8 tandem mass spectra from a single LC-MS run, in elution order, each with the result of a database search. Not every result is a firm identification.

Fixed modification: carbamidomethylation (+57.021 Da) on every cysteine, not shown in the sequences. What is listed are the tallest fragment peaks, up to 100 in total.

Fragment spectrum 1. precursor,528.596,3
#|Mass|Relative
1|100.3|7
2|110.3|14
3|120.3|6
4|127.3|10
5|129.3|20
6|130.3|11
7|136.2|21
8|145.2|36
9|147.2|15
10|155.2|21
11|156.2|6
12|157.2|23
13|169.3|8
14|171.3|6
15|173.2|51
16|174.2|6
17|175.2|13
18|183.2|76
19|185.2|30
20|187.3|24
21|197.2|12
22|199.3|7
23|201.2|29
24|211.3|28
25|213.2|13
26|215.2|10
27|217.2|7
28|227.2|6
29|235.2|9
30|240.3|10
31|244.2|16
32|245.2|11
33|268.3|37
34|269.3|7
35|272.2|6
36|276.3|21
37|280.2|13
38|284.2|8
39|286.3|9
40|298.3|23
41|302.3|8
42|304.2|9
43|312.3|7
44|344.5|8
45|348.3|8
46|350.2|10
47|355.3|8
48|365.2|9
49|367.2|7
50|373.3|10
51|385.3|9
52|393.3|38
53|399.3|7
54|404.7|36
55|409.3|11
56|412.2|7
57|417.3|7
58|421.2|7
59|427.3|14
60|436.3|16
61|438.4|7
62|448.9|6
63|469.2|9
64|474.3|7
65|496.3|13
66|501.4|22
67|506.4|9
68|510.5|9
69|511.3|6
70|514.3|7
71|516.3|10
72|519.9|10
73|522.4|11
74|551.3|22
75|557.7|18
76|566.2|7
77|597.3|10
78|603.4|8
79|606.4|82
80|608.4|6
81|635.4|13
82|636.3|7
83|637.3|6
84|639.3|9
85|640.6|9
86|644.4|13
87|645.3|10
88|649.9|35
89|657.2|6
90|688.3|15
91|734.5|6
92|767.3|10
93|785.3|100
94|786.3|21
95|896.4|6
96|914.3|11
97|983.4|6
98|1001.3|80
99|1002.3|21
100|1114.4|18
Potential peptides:
1. ATISPISEPHDAW[Dioxidation]K | strong
Mods: dioxidation on W13; Matched intensity: 51%; Taxon: Salmonella phage; Stretches of unproven order: A1-T2
Interpreted peaks:
ion	m/z
a_2	145.2
y_1	147.2
b_2	173.2
y_2++	183.2
b_3-H2O	268.3
y_4++	276.3
b_3	286.3
b_4-H2O	355.3
y_2	365.2
b_4	373.3
y_6++	393.3
y_10+++	404.7
y_3	436.3
y_8++	501.4
y_4	551.3
y_9++	557.7
y_10++	606.4
y_11++	649.9
y_5	688.3
y_6-H2O	767.3
y_6	785.3
y_6 isotope	786.3
y_7	914.3
y_8-H2O	983.4
y_8	1001.3
y_8 isotope	1002.3
y_9	1114.4

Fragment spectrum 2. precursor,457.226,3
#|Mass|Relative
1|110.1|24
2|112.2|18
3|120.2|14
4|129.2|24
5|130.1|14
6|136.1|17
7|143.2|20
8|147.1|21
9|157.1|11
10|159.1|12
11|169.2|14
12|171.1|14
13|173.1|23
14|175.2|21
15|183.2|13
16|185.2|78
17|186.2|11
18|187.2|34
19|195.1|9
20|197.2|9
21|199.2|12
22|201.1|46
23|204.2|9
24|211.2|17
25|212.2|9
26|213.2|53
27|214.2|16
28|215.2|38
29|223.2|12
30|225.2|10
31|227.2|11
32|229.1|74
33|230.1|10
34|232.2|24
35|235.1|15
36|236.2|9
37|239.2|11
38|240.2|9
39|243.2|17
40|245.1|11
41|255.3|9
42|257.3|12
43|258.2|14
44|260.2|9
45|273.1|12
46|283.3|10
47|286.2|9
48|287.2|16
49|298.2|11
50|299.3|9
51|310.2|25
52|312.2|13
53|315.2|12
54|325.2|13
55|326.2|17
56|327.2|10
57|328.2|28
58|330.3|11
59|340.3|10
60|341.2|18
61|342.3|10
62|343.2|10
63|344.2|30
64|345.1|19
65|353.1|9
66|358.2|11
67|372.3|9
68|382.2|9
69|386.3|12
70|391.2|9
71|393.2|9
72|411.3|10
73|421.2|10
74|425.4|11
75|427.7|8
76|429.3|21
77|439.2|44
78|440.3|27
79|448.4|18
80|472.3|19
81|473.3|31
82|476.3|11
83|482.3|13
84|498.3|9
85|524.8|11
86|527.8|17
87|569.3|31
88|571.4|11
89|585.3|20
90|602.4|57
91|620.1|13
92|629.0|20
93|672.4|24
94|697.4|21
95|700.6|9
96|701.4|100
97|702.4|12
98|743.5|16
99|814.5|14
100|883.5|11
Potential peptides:
1. ISN[Deamidated]GNWQSHIGR | strong
2. ISNGN[Deamidated]WQSHIGR | very weak
Same sequence; the site is what is uncertain.
Mods: deamidation on N3; Matched intensity: 18%; Stretches of unproven order: H9-I10
Interpreted peaks (top candidate):
ion	m/z
immonium H	110.1
y_1-H2O	157.1
immonium W	159.1
y_1	175.2
b_4++	187.2
b_2	201.1
y_2	232.2
y_3-NH3 or b_6-H2O++	328.2
y_4	482.3
y_9++	527.8
y_5	569.3
y_10++	585.3
y_11++	629.0
y_6	697.4
y_7	883.5

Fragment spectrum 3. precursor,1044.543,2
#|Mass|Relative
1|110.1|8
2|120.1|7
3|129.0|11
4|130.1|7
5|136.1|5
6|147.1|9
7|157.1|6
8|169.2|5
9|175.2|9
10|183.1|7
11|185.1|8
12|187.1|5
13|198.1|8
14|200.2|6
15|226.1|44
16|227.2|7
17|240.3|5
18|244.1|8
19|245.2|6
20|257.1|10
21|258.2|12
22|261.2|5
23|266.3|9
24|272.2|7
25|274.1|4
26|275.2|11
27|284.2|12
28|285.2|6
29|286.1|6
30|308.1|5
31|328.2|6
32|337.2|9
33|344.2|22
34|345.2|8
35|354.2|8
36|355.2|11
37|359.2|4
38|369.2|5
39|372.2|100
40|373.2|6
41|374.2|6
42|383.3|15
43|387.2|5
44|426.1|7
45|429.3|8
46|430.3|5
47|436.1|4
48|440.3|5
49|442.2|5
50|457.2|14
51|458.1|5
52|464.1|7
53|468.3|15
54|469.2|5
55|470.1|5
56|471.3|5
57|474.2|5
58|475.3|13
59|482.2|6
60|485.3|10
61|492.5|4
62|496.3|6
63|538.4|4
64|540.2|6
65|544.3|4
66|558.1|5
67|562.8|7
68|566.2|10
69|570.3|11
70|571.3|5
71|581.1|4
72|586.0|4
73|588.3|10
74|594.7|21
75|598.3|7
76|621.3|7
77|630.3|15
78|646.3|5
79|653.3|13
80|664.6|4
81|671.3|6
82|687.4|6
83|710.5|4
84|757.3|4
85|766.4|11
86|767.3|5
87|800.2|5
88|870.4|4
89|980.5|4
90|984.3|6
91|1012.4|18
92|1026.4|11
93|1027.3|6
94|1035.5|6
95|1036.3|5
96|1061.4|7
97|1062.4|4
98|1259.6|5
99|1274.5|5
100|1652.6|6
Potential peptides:
1. RPE[Methyl]VM[Oxidation]GGLGGFGALCALPQK | weak
Interpreted peaks:
ion	m/z
immonium F	120.1
a_1 or y_1-H2O	129.0
y_1	147.1
a_2	226.1
y_2-H2O	257.1
y_2-NH3	258.2
y_2	275.2
y_3-H2O	354.2
y_3-NH3	355.2
a_3	369.2
y_3	372.2
y_3 isotope	373.2
a_4 or y_4-NH3	468.3
y_4	485.3
b_4	496.3
y_5-H2O	538.4
b_11++	566.2
b_12++	594.7
b_13++	630.3
b_7	757.3
b_8	870.4
b_10	984.3
b_13	1259.6

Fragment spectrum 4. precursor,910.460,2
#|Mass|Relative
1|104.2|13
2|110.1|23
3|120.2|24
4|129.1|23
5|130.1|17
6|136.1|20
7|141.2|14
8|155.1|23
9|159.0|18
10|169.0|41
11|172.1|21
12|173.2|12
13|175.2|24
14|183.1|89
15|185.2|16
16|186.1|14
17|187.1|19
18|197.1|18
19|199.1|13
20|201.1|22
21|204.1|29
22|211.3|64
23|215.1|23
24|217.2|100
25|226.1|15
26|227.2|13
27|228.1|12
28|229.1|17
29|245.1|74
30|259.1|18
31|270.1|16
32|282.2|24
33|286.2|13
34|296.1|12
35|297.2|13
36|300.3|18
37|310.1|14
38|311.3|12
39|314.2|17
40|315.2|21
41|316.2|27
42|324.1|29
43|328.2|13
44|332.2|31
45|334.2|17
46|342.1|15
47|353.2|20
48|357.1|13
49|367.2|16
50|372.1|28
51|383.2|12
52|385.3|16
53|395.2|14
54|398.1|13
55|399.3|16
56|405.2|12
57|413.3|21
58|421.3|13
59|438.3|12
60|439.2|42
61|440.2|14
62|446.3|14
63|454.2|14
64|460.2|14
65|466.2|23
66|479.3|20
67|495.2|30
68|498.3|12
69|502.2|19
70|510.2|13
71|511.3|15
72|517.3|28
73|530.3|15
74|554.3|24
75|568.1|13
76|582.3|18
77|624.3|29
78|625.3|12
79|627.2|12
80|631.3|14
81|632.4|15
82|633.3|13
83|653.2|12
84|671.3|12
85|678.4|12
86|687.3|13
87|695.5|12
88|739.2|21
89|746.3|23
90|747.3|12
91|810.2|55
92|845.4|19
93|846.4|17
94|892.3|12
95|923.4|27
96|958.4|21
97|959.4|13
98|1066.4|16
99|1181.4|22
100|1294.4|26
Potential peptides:
1. MIAPILDE[Methyl]IADEYQGK | strong
Mods: methylation on E8; Matched intensity: 27%; Stretches of unproven order: M1-I2, G15-K16
Interpreted peaks:
ion	m/z
y_1-H2O	129.1
immonium Y	136.1
y_2	204.1
a_2	217.2
b_2	245.1
b_3	316.2
y_3	332.2
b_4-H2O	395.2
b_4	413.3
y_4	495.2
a_5	498.3
y_5	624.3
y_5 isotope	625.3
y_6	739.2
y_7	810.2
y_8	923.4
y_9	1066.4
y_10	1181.4

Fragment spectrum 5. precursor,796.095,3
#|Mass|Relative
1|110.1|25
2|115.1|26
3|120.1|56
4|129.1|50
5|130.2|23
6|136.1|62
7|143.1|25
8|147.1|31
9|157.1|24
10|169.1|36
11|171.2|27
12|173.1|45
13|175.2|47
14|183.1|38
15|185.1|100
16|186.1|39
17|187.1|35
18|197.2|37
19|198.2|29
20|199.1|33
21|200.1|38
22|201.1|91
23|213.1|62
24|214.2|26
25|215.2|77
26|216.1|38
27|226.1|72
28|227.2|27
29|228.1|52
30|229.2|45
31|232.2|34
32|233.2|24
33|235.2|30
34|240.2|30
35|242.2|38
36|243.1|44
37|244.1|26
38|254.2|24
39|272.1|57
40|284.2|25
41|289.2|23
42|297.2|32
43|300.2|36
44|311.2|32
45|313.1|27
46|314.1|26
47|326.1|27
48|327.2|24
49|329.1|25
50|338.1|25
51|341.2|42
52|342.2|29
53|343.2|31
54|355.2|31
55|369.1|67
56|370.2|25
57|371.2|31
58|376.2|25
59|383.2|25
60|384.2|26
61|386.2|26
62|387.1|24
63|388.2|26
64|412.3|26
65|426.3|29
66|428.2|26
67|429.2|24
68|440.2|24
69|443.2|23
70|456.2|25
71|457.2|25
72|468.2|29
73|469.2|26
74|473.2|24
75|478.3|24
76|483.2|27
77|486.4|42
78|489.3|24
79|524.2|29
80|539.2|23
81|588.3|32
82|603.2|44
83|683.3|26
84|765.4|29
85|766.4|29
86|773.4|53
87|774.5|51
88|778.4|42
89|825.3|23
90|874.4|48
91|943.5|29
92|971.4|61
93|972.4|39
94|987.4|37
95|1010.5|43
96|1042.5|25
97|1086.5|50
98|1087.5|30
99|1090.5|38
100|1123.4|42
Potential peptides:
1. AEAYALQLLNLVDPTGINAEAAK at M+1 | very strong
Mods: none; Matched intensity: 19%; Taxon: Salmonella phage; Stretches of unproven order: A1-E2, Y4-V12, G16-I17, A19-E20
Interpreted peaks:
ion	m/z
immonium Y	136.1
y_1	147.1
a_2	173.1
y_2-H2O	200.1
b_2	201.1
b_3	272.1
y_3	289.2
y_5	489.3
y_6	603.2
y_8	773.4
y_9	874.4
y_10	971.4
y_10 isotope	972.4
y_11	1086.5

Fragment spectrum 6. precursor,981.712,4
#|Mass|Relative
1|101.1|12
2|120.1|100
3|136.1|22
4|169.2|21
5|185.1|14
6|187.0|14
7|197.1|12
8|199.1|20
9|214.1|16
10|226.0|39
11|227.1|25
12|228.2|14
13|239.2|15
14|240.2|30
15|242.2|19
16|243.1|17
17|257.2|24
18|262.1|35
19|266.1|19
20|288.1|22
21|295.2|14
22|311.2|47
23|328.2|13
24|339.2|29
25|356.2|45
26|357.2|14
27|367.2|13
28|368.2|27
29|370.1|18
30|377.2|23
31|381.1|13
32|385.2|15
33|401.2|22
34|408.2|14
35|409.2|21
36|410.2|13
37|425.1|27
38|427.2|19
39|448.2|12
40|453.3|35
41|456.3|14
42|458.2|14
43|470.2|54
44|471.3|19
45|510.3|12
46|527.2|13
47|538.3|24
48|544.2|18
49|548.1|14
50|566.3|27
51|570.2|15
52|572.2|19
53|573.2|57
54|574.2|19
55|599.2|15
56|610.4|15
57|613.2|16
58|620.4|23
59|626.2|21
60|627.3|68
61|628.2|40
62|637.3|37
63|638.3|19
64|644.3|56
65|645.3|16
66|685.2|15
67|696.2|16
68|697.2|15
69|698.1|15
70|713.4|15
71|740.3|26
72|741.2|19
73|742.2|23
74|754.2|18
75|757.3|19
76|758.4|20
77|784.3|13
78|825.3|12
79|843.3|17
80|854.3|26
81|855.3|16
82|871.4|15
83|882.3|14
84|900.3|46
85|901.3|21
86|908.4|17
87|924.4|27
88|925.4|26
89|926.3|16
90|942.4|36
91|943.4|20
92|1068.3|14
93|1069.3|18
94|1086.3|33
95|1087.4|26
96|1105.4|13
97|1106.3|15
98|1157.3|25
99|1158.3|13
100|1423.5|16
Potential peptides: no reliable match

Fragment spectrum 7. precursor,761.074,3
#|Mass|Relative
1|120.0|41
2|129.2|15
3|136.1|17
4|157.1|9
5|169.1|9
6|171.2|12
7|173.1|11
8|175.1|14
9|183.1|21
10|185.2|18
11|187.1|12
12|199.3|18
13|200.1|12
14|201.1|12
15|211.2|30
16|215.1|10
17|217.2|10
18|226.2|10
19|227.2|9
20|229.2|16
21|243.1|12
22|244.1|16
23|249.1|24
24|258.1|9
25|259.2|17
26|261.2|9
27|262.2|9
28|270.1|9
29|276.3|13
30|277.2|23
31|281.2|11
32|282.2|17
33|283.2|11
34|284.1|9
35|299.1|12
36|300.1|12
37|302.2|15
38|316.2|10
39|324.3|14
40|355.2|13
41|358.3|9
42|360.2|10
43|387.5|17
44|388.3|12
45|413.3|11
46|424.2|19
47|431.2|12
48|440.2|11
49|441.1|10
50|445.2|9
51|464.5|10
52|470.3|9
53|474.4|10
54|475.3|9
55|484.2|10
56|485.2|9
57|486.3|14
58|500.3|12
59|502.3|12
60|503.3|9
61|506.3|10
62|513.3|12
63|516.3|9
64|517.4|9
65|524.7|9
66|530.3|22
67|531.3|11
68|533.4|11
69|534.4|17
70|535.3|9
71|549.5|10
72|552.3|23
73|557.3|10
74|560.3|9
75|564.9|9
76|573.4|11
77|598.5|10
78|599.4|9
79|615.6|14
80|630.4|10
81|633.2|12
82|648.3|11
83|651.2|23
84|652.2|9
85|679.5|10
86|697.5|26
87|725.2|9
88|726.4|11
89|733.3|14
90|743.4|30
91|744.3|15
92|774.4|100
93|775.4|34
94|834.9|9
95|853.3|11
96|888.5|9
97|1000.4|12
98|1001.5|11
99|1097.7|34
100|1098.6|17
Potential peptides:
1. [Acetyl]-SFFQVSDFIAPLIPFGLGAGR | strong
Mods: acetylation on the N-terminus; Matched intensity: 33%; Stretches of unproven order: S1-F2, S6-D7, I9-A10, P11-I13, P14-F15, G16-L17, G18-G20
Interpreted peaks:
ion	m/z
immonium F	120.0
y_1-H2O	157.1
y_1	175.1
y_2-NH3	215.1
a_2	249.1
b_2-H2O	259.2
b_2	277.2
y_4	360.2
b_3	424.2
y_6-NH3	513.3
y_6	530.3
y_11++	549.5
b_4	552.3
b_5	651.2
b_5 isotope	652.2
y_8	774.4
y_8 isotope	775.4
b_7	853.3
b_8	1000.4
y_11	1097.7
y_11 isotope	1098.6

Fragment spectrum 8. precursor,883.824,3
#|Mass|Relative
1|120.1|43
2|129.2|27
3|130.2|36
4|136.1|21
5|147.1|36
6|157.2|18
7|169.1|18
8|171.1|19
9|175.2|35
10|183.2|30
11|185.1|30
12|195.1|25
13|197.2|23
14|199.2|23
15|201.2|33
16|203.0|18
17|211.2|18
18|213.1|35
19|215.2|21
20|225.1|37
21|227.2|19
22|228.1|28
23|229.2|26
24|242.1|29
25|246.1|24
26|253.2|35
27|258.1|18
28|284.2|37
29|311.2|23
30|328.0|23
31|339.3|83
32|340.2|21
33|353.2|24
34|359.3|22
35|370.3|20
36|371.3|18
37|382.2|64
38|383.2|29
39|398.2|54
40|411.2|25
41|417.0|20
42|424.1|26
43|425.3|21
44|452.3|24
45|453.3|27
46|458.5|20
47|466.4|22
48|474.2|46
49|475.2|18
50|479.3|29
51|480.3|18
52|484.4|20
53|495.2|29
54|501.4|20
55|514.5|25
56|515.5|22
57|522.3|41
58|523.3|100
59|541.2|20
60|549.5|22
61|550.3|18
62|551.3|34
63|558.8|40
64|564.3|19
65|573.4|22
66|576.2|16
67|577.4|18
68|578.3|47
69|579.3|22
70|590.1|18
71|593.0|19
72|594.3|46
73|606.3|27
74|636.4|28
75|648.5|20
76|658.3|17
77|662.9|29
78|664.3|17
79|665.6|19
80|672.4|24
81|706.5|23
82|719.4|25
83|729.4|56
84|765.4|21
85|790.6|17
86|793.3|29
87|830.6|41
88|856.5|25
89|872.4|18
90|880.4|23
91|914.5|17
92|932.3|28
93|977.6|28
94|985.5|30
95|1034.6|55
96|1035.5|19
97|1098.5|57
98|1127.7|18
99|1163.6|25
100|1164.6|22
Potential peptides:
1. [Acetyl]-LGANPVPLQLAIGAEEGFTGVVDLVK | strong
Mods: acetylation on the N-terminus; Matched intensity: 27%; Stretches of unproven order: L1-G2, P7-E15
Interpreted peaks:
ion	m/z
immonium F	120.1
y_1	147.1
a_2	185.1
b_2-H2O	195.1
b_2	213.1
y_2	246.1
b_3	284.2
y_3	359.3
b_4	398.2
y_4	474.2
y_4 isotope	475.2
b_5	495.2
y_5	573.4
b_6	594.3
y_6	672.4
y_7	729.4
y_8	830.6
b_9-H2O or y_18-H2O++	914.5
y_9	977.6
y_10	1034.6
y_10 isotope	1035.5
y_11	1163.6
y_11 isotope	1164.6

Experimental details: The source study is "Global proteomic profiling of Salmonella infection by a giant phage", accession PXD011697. This sample is of Salmonella phage SPN3US origin. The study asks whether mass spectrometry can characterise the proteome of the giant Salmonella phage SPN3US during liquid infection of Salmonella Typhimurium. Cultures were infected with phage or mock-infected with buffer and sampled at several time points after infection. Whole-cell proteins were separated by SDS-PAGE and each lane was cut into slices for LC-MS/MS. Recorded for this sample: material: cells; medium: M9CA medium with glucose. Digestion was done with trypsin. The mass spectrometer was Orbitrap Fusion Lumos. Expect fragment mass errors of up to 0.5 m/z.